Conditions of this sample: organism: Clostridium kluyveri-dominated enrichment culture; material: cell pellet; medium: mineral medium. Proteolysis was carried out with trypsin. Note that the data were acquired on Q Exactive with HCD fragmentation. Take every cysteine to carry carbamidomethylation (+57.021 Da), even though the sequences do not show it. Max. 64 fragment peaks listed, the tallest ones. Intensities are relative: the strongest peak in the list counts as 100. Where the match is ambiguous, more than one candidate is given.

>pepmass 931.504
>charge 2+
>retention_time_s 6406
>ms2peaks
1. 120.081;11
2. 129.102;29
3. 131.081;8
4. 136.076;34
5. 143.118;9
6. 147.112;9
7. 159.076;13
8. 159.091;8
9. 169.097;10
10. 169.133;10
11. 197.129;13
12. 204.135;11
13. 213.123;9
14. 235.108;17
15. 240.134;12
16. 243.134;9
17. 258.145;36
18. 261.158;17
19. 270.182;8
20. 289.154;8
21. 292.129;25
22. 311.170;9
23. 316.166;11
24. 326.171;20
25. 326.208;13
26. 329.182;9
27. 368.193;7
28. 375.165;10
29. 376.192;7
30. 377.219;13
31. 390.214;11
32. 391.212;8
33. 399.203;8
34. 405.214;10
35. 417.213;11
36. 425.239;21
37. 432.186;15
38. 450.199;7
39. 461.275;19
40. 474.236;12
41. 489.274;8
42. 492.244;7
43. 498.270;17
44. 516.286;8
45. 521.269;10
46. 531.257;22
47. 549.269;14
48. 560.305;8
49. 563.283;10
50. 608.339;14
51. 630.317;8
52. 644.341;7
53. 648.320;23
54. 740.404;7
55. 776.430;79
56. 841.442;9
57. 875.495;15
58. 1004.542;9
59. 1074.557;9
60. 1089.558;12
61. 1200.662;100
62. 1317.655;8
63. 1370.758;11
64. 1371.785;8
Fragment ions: y1 = 147.11, y2 = 261.16, y4 = 461.28, y5 = 608.34, y7 = 776.43, y8 = 875.50, y9 = 1004.54, y11 = 1200.66, y13 = 1370.76, b2 = 159.08, b3 = 258.15, b5 = 492.24, b6 = 549.27, y1-H2O = 129.10, b3-H2O = 240.13, b5-H2O = 474.24, b6-H2O = 531.26, b7-H2O = 644.34, a2 = 131.08, a6 = 521.27, int(PA) = 169.10, int(PV-CO) = 169.13, int(PV) = 197.13, int(YA) = 235.11, int(YAG) = 292.13, int(PAF) = 316.17, int(PVE) = 326.17, int(AVYA) = 405.21, int(PAFT) = 417.21, int(PVEV) = 425.24, int(PAFTV) = 516.29, imm(F) = 120.08, imm(Y) = 136.08
Potential peptides:
1. SAVYAGLPVEVPAFTVNK - 0.98
Mods: none; Formula: C87H136N20O25; Neutral mass: 1860.993 Da; Specificity: one end was not made by the enzyme; Order taken from the database: S1-A2, Y4-A5, P8-V9, P12-A13, T15-V16